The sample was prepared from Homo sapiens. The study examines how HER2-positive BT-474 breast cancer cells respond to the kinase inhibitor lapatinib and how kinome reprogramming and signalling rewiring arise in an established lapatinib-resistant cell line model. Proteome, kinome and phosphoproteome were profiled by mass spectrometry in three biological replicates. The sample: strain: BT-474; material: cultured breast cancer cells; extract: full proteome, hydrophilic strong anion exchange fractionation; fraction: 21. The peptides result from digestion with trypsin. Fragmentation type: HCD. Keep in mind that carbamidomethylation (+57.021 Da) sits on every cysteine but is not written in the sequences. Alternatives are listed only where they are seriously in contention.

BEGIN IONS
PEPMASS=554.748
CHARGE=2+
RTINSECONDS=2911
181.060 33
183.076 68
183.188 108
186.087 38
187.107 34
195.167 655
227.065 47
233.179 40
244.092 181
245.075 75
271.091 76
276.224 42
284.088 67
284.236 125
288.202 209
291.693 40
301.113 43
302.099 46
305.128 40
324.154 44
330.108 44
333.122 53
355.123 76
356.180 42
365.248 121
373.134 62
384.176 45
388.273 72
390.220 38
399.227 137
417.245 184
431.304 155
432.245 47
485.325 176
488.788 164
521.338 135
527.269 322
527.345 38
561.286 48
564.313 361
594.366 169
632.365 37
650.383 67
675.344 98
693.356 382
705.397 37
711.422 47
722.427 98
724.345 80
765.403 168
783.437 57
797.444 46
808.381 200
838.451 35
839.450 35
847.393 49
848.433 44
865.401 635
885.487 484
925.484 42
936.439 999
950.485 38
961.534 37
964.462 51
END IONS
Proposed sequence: (+43.01)-EAGDEFELR (very high, 99%)
Mods: carbamylation on the N-terminus
Chemical formula: C46H69N13O19
Calculated monoisotopic mass: 1107.4833 Da
Cleavages seen: 7 of 8
Protein match: Bcl-2-like protein 1 (BCL2L1, Q07817)
Protein positions: 92-100
Species: Homo sapiens
Measured neutral mass: 1107.481 Da
Order not fixed by the main ion series: L8-R9
Annotated peaks: 936.439 y8 | 865.401 y7 | 693.356 y5 | 564.313 y4 | 288.202 y2 | 808.381 y6 | 417.245 y3 | 244.092 b2 | 675.344 y5-18 | 245.075 internal DE | 284.088 internal GDE-18 | 373.134 internal AGDE | 847.393 y7-18 | 227.065 internal DE-18 | 302.099 internal GDE | 301.113 b3